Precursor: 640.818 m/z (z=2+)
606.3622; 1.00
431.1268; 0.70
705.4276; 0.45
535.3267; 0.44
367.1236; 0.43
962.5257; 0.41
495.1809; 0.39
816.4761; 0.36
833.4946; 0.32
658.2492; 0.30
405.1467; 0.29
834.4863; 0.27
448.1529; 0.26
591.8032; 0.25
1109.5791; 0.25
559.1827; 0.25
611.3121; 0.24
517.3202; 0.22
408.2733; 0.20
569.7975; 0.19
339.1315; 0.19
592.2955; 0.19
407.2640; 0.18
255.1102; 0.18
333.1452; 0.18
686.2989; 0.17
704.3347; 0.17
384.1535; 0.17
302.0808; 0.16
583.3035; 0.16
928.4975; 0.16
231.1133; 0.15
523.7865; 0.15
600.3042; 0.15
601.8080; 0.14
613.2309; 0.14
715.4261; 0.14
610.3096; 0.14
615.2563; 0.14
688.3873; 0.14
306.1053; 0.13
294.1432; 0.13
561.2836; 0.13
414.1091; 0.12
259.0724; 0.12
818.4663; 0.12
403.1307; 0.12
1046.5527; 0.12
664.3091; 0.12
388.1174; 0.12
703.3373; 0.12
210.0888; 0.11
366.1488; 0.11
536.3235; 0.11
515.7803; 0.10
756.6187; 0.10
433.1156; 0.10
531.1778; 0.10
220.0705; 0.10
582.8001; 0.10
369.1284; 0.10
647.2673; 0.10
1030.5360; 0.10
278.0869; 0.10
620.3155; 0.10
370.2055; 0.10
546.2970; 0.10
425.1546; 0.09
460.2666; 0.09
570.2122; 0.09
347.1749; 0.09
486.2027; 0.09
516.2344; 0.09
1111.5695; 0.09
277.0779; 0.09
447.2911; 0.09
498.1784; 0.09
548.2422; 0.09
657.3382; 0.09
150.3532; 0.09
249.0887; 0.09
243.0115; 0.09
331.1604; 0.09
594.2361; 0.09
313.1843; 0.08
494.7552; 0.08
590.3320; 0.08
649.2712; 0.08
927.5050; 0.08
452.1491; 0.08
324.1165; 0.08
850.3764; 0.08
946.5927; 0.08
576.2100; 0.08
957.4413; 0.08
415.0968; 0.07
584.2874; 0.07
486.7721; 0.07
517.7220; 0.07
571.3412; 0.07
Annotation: 255.1102 b(2)-CH4SO | 302.0808 b(2)-NH3 | 347.1749 internal-AQF | 384.1535 b(3)-CH4SO | 405.1467 internal-M[+15.9949]EQ | 407.2640 y(3) | 431.1268 b(3)-NH3 | 448.1529 b(3) | 535.3267 y(4) | 559.1827 b(4)-NH3 | 576.2100 b(4) | 606.3622 y(5) | 658.2492 b(5)-NH3 | 705.4276 y(6) | 816.4761 y(7)-NH3 | 833.4946 y(7) | 957.4413 b(8)-CH4SO | 962.5257 y(8) | 1109.5791 y(9)
Rank 1: [+43.0058]-QM[+15.9949]EQVAQFLK
Confidence: 0.85
Alternative assignments: anything else (0.15)
Molecular formula: C55H89N15O18S; Theoretical neutral mass: 1279.6231 Da; Bond coverage: 7 of 9; Precursor neutral mass: 1279.621 Da; Order not shown by the fragments: F8-K10

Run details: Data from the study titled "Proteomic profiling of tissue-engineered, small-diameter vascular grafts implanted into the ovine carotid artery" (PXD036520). The sample analysed here came from Ovis aries. Peptides were generated by digestion with trypsin. The data come from timsTOF Pro.